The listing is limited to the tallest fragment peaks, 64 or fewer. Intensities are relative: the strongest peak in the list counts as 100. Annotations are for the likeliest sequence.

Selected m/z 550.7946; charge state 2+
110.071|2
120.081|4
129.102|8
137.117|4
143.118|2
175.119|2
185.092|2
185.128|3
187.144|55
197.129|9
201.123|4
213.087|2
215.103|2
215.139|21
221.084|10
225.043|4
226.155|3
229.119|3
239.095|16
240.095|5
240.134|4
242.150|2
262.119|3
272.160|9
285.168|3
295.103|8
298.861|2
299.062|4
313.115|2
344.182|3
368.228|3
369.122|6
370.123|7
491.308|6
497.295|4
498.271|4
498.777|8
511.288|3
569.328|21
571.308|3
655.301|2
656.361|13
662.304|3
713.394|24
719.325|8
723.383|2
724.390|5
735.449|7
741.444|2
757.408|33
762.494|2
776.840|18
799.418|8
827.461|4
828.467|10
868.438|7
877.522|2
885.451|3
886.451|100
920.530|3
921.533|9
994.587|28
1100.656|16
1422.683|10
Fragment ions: 185.09 is int SP, 185.13 is y1+, 187.14 is a2+, 197.13 is b2-H2O+, 201.12 is int SL, 215.14 is b2+, 272.16 is y2+, 285.17 is y5++, 344.18 is b3+, 569.33 is y5+, 656.36 is y6+, 757.41 is y7+, 868.44 is y8-H2O+, 886.45 is y8+
ID: TIETSPSLSR[Label:13C(6)15N(4)] (secure)
Modified residues: a heavy SILAC label on R10; Formula: C39[13C]6H79N9[15N]4O18; Theoretical neutral mass: 1099.5749 Da; Taxon: Homo sapiens; Measured neutral mass: 1099.575 Da; Residues whose order the peaks leave open: T1-I2, P6-L8

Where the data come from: The specimen is from Homo sapiens. Recorded for this sample: strain: Jurkat T cells with heavy-labelled Raji B cells; material: PD-1-OST affinity-purified complexes from cell lysate; extract: Strep-Tactin affinity purification. The enzyme used for digestion was trypsin. Tandem mass spectra were obtained on Orbitrap Fusion Lumos. Charge deconvolution was applied to those fragments whose charge was readable.